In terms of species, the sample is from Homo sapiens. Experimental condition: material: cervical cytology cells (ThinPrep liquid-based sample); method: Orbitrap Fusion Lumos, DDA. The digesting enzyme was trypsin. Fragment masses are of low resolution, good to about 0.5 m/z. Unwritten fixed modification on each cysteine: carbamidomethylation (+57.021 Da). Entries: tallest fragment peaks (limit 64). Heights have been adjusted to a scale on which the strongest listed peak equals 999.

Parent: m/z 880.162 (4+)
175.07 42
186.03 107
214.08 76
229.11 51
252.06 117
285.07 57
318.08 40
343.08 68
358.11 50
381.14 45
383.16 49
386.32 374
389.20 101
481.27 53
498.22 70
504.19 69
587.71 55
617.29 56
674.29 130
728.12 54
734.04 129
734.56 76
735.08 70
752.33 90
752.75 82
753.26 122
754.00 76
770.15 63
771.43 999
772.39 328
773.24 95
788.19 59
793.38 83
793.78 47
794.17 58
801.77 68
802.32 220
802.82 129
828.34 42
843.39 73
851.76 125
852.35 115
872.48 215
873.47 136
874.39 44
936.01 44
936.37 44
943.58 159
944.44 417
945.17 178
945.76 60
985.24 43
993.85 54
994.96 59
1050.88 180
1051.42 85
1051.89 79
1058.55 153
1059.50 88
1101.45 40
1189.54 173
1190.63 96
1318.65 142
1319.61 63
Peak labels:
- 175.07: y1
- 252.06: b2
- 381.14: b3
- 386.32: y7++
- 389.20: y3
- 504.19: y4
- 587.71: b9++
- 617.29: y5
- 674.29: y6
- 734.04: b19+++
- 752.33: b6-H2O
- 752.75: b12++
- 770.15: b6
- 771.43: y7
- 772.39: y7 M+1
- 802.32: b13++
- 851.76: b14++
- 872.48: y8
- 873.47: y8 M+1
- 943.58: y9
- 944.44: b16++
- 993.85: b17++
- 1050.88: b18++
- 1058.55: y10
- 1059.50: y10 M+1
- 1189.54: y11
- 1190.63: y11 M+1
- 1318.65: y12
- 1319.61: y12 M+1
Top candidate: NHEEEMKEFSN[+0.9840]QVVGQVNVEMDATPGIDLTR (confidence 0.50); else NHEEEMKEFSNQ[+0.9840]VVGQVNVEMDATPGIDLTR (confidence 0.40); else NHEEEMKEFSNQVVGQ[+0.9840]VNVEMDATPGIDLTR (confidence 0.05)
The doubt is over which residue is modified.
Protein match: Keratin, type I cytoskeletal 13 (KRT13, P13646)